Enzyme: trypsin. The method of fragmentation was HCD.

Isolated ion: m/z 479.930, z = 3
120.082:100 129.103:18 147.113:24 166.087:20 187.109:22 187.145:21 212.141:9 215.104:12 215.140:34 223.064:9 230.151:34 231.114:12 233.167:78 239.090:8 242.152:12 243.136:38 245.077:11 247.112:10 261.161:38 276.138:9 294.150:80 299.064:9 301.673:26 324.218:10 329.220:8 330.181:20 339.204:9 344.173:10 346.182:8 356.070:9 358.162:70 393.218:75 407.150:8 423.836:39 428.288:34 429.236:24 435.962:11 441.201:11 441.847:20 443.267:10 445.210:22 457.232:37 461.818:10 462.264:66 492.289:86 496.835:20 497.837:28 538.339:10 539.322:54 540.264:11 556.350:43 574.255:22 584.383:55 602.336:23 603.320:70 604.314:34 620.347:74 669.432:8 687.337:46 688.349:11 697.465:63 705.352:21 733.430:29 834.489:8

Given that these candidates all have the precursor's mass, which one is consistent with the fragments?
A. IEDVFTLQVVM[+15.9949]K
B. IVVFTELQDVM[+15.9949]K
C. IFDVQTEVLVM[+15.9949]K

Candidate A, IEDVFTLQVVM[+15.9949]K. Compare the matched b and y ions: 11 for A, 3 for B and 5 for C.

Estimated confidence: 0.99
What each peak is: y1 (147.113), y2 (294.150), y3 (393.218), y4 (492.289), y5 (620.347), y6 (733.430), y7 (834.489), b2 (243.136), b3 (358.162), b4 (457.232), b6 (705.352), y1-H2O (129.103), y2-CH4SO (230.151), y2-H2O (276.138), y3-CH4SO (329.220), y4-CH4SO (428.288), y5-CH4SO (556.350), y5-NH3 (603.320), y6-CH4SO (669.432), b6-H2O (687.337), a2 (215.140), a4 (429.236), internal DV-CO (187.109), internal DV (215.104), internal LQ (242.152), internal ED (245.077), internal VM[+15.9949] (247.112), internal VVM[+15.9949] (346.182), imm F (120.082)